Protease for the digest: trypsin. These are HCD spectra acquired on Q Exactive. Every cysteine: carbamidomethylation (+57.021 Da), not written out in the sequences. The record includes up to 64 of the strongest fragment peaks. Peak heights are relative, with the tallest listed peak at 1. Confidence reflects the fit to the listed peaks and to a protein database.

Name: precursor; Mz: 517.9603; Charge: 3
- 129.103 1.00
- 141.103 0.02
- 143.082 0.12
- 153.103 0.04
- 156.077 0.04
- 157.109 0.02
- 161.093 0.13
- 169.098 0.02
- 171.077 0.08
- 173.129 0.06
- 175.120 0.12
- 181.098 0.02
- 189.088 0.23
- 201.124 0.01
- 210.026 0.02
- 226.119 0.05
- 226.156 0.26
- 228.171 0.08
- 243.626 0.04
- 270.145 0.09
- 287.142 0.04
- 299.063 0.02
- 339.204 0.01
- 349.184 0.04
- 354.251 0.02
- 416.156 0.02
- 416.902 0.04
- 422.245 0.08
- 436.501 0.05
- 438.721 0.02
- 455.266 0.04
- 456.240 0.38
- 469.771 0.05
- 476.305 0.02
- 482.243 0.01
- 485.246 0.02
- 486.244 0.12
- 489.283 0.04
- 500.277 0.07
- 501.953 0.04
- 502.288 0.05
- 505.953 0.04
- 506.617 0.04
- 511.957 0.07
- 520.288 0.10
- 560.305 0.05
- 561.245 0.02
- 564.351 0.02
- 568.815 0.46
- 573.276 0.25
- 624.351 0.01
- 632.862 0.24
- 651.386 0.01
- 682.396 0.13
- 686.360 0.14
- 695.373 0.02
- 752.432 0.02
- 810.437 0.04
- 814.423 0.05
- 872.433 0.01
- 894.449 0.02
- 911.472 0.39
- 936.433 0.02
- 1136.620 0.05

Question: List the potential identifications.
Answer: STVKPKPQLSHSSR (firm, 99%)

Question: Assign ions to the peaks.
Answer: 175.120 [y_1], 349.184 [y_3], 486.244 [y_4], 243.626 [y_4^2], 573.276 [y_5], 287.142 [y_5^2], 686.360 [y_6], 814.423 [y_7], 911.472 [y_8], 456.240 [y_8^2], 520.288 [y_9^2], 1136.620 [y_10], 568.815 [y_10^2], 632.862 [y_11^2], 422.245 [y_11^3], 682.396 [y_12^2], 455.266 [y_12^3], 189.088 [b_2], 157.109 [y_1-H2O], 894.449 [y_8-NH3], 560.305 [y_10-NH3^2], 624.351 [y_11-NH3^2], 171.077 [b_2-H2O], 270.145 [b_3-H2O], 161.093 [a_2], 511.957 [precursor-H2O^3], 173.129 [int TV-CO], 201.124 [int TV], 226.119 [int PQ], 226.156 [int KP], 228.171 [int VK], 339.204 [int PQL], 354.251 [int KPK], 564.351 [int PKPQL], 651.386 [int PKPQLS]